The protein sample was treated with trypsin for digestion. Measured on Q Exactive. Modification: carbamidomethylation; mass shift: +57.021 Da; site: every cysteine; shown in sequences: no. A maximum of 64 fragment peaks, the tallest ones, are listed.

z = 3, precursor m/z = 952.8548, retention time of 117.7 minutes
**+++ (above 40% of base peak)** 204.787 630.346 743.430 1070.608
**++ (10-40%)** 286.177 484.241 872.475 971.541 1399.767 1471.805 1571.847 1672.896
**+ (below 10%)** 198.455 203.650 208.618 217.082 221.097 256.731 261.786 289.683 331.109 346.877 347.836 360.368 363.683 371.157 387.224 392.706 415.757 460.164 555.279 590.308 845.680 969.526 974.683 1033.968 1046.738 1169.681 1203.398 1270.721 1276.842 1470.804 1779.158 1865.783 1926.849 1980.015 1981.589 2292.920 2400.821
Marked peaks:
m/z 630.346: y5
m/z 743.430: y6 +I
m/z 872.475: y7 +E
m/z 971.541: y8 +V
m/z 1070.608: y9 +V
m/z 1169.681: y10 +V
m/z 1270.721: y11 +T
m/z 1399.767: y12 +E
m/z 1470.804: y13 +A
m/z 1571.847: y14 +T
m/z 1672.896: y15 +T
m/z 286.177: b3 +TAI
m/z 387.224: b4 +T
m/z 484.241: b5-H2O
m/z 555.279: b6-H2O
m/z 217.082: internal TD
m/z 1471.805: y13 iso1
Suggested sequence: TAITDAAGVASLLTTAETVVVEIPKEEK
How sure: good, 90%
PTMs: none
Monoisotopic mass: 2855.5379 Da
Error: +1.6 ppm
Matched intensity: 55%
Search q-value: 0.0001
Residues whose order the peaks leave open: T1-I3, D5-L13, P24-K28